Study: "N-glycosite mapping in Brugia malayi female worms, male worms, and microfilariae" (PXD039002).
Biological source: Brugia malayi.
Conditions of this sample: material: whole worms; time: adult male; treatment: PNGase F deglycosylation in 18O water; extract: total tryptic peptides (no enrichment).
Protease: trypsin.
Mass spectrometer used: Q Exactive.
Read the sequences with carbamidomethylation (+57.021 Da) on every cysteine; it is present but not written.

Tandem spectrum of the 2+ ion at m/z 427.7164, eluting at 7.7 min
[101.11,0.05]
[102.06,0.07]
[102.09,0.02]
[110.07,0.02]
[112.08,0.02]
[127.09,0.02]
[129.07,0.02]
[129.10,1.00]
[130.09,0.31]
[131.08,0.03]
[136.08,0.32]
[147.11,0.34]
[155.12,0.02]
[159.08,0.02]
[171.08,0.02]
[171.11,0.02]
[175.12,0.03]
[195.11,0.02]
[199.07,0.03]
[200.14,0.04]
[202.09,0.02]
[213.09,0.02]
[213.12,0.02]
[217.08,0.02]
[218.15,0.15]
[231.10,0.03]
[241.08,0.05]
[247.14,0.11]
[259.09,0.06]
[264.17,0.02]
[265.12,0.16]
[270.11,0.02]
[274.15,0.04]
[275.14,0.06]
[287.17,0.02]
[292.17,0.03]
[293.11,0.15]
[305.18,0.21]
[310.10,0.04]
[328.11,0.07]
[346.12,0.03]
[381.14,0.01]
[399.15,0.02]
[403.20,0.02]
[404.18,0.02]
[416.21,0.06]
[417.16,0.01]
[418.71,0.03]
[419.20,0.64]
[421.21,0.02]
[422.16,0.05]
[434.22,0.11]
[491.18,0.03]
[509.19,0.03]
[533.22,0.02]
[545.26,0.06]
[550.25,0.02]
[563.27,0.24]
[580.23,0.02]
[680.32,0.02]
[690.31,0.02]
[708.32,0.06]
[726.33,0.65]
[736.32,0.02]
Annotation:
147.11: y1 +K
218.15: y2 +A
305.18: y3 +S
434.22: y4 +E
563.27: y5 +E
726.33: y6 +Y
292.17: b2 +KY
421.21: b3 +E
550.25: b4 +E
708.32: b6 +SA
129.10: y1-H2O
130.09: y1-NH3
200.14: y2-H2O
287.17: y3-H2O
416.21: y4-H2O
545.26: y5-H2O
274.15: b2-H2O
275.14: b2-NH3
403.20: b3-H2O
404.18: b3-NH3
533.22: b4-NH3
690.31: b6-H2O
101.11: a1
264.17: a2
680.32: a6
418.71: parent-H2O++
419.20: parent-NH3++
131.08: SA-CO internal
159.08: SA internal
199.07: ES-H2O internal
217.08: ES internal
231.10: EE-CO internal
241.08: EE-H2O internal
259.09: EE internal
265.12: YE-CO internal
293.11: YE internal
328.11: EES-H2O internal
346.12: EES internal
417.16: EESA internal
422.16: YEE internal
509.19: YEES internal
102.06: imm(E)
136.08: imm(Y)
Sequences that fit:
- KYEESAK (almost certain, 99%)
Modified residues: none
Error: +0.1 ppm
Matched intensity: 91%
Cleavages seen: 6 of 6
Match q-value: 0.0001